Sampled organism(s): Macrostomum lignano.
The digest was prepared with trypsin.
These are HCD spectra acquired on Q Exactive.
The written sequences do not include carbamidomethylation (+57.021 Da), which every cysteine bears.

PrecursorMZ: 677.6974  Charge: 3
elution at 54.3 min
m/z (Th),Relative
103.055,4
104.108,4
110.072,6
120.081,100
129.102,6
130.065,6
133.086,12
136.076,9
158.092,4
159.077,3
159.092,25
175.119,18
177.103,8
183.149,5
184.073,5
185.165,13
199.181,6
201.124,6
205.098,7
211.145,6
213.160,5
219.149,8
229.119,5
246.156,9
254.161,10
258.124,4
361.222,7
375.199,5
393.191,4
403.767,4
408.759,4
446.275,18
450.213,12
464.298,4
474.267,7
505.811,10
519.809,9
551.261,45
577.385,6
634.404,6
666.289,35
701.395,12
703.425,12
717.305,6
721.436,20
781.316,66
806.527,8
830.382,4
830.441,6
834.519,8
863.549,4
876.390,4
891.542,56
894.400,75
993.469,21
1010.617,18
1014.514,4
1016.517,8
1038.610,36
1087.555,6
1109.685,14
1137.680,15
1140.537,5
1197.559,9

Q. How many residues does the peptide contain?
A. Number of residues: 19.

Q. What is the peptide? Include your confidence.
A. {"PRPILGSLGFVIDDTGSMR": 0.99}

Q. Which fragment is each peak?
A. 120.081 imm. F | 158.092 y1-NH3 | 159.077 int TG | 175.119 y1 | 177.103 int GF-CO | 183.149 int PI-CO | 185.165 int VI-CO | 201.124 int SL | 205.098 int GF | 211.145 int PI | 213.160 int VI | 229.119 int ID | 254.161 b2 | 361.222 b7^2+ | 393.191 y3 | 408.759 b8-H2O^2+ | 446.275 b9^2+ | 450.213 y4 | 464.298 b4 | 519.809 b10^2+ | 551.261 y5 | 577.385 b5 | 634.404 b6 | 666.289 y6 | 703.425 b7-H2O | 721.436 b7 | 781.316 y7 | 806.527 a8 | 834.519 b8 | 863.549 a9 | 876.390 y8-H2O | 891.542 b9 | 894.400 y8 | 993.469 y9 | 1010.617 a10 | 1038.610 b10 | 1109.685 a11 | 1137.680 b11 | 1140.537 y10 | 1197.559 y11

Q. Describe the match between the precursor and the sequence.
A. Compared with the calculated m/z (677.6946), the error amounts to +4.2 ppm.

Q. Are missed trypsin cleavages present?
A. None were missed.